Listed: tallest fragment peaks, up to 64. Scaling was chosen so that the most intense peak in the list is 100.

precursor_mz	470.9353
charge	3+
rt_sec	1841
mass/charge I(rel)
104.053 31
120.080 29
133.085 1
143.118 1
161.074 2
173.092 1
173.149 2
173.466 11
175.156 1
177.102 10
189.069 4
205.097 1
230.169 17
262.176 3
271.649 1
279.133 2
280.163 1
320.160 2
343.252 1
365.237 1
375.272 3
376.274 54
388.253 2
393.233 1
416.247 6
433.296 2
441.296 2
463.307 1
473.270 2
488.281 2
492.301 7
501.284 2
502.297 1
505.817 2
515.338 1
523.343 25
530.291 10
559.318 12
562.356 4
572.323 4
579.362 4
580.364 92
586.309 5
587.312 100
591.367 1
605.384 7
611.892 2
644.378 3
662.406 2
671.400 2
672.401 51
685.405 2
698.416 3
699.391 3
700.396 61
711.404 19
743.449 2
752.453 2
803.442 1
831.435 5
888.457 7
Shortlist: {"(+229.16)-WGGGIMGFK(+229.16)": 0.99}
Modifications: a TMT 6/10/11-plex tag on the N-terminus and a TMT 6/10/11-plex tag on K9
Formula: C61[13C]8H105N13[15N]2O14S
Mass error: -3.9 ppm
Explained intensity: 86%
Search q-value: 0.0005
Organism: Chaetomium thermophilum
Neutral mass: 1409.784 Da
Fragment assignments: 376.27 (y(1)); 523.34 (y(2)); 262.18 (y(2)++); 580.36 (y(3)); 711.40 (y(4)); 416.25 (b(1)); 473.27 (b(2)); 530.29 (b(3)); 587.31 (b(4)); 700.40 (b(5)); 831.44 (b(6)); 888.46 (b(7)); 562.36 (y(3)-H2O); 388.25 (a(1)); 502.30 (a(3)); 559.32 (a(4)); 672.40 (a(5)); 803.44 (a(6)); 161.07 (int(MG-CO)); 177.10 (int(GF-CO)); 189.07 (int(MG)); 205.10 (int(GF)); 104.05 (immonium M); 120.08 (immonium F); 230.17 (whole tag)

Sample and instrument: Sampled organism(s): Thermochaetoides thermophila. The sample: strain: CGMCC 3.17990; material: mycelium; medium: CCM medium; time: 3 days growth; temperature: 30, 50 and 55 °C mixed in one TMT set; fraction: 16. Digested with trypsin. The measurements used Q Exactive Plus as the mass spectrometer and HCD for fragmentation.